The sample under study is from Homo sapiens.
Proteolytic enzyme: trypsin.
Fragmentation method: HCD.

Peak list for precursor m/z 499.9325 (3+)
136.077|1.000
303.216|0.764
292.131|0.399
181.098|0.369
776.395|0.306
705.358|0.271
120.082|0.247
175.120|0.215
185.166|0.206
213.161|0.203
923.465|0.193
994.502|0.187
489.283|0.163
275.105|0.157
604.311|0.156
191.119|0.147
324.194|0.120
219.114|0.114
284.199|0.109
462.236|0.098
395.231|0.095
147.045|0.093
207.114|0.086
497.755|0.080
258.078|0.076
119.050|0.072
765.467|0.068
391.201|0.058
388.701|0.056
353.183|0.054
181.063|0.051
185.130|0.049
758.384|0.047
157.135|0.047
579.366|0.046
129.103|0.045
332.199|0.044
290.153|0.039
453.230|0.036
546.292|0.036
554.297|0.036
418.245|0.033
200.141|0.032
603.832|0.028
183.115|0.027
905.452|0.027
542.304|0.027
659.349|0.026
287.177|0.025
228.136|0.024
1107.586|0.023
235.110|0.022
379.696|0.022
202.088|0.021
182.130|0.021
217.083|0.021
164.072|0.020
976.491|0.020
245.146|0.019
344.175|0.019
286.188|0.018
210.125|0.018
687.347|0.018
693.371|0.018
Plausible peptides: {"YQVLAFATDADKR": "firm, 99%"}
Bonds covered: 11 of 12 | Organism: Homo sapiens | Precursor neutral mass: 1496.776 Da | Residues whose order the peaks leave open: Y1-Q2
Assigned peaks: 136.077: Imm-Y | 303.216: y2 | 292.131: b2 | 776.395: y7 | 705.358: y6 | 120.082: Imm-F | 175.120: y1 | 185.166: int VL-CO | 213.161: int VL | 923.465: y8 | 994.502: y9 | 489.283: y4 | 275.105: b2-NH3 | 604.311: y5 | 191.119: int AF-CO | 219.114: int AF | 284.199: int VLA | 462.236: y8 2+ | 497.755: y9 2+ | 391.201: b3 | 388.701: y7 2+ | 353.183: y6 2+ | 185.130: int LA | 758.384: y7-H2O | 157.135: int LA-CO | 332.199: int LAF | 290.153: int AFA | 453.230: y8-H2O 2+ | 554.297: y10 2+ | 418.245: y3 | 200.141: int QV-CO | 603.832: y11 2+ | 905.452: y8-H2O | 659.349: y12-NH3 2+ | 228.136: int QV | 1107.586: y10 | 379.696: y7-H2O 2+ | 217.083: int TD | 976.491: y9-H2O | 245.146: y4 2+ | 344.175: y6-H2O 2+ | 286.188: y2-NH3 | 687.347: y6-H2O